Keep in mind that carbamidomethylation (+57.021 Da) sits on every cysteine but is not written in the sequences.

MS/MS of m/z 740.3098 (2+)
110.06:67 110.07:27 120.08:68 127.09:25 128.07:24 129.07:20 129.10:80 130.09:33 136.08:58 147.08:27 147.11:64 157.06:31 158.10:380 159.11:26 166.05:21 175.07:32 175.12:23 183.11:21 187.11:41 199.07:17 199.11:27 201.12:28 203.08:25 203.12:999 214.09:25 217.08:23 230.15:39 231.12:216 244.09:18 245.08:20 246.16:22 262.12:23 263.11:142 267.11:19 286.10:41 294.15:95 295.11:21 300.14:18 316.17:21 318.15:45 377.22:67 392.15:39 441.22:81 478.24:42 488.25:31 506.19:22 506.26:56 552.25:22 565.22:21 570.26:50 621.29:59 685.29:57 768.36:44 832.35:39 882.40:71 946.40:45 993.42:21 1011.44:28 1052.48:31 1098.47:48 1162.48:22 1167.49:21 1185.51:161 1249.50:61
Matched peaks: 120.08 -> Imm-F; 129.10 -> y1-H2O; 130.09 -> y1-NH3; 147.08 -> int(SS-CO); 147.11 -> y1; 157.06 -> int(SS-H2O); 159.11 -> int(VS-CO); 175.07 -> int(SS); 187.11 -> int(VS); 199.07 -> int(SE-H2O); 203.12 -> a2; 217.08 -> int(SE); 230.15 -> y2-CH4SO; 231.12 -> b2; 244.09 -> int(EN); 245.08 -> int(DE); 262.12 -> int(NF); 267.11 -> int(FM[Oxidation]-CO); 294.15 -> y2; 295.11 -> int(FM[Oxidation]); 300.14 -> b3-H2O; 318.15 -> b3; 377.22 -> y3-CH4SO; 392.15 -> int(FDE); 441.22 -> y3; 506.19 -> int(ENFD); 506.26 -> y4-CH4SO; 552.25 -> y4-H2O; 570.26 -> y4; 621.29 -> y5-CH4SO; 685.29 -> y5; 768.36 -> y6-CH4SO; 832.35 -> y6; 882.40 -> y7-CH4SO; 946.40 -> y7; 1011.44 -> y8-CH4SO; 1098.47 -> y9-CH4SO; 1162.48 -> y9; 1185.51 -> y10-CH4SO; 1249.50 -> y10
Ranked matches:
- MVSSENFDEFM[Oxidation]K, probability 99%
PTMs: oxidation on M11
Formula: C63H94N14O23S2
Mass error: -0.5 ppm
Protein match: Fatty acid-binding protein, muscle (LOC118274906, A0A9R0DTL1)
Residues: 10-21
Species: Spodoptera frugiperda
Neutral mass: 1478.605 Da
Order not shown by the fragments: M1-V2, S4-E5

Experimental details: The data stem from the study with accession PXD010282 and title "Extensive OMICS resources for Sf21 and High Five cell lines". The study's record names Spodoptera frugiperda and Trichoplusia ni. Digestion protease: trypsin. Multiply charged fragments may be listed at their singly charged m/z, since the data were charge-deconvoluted.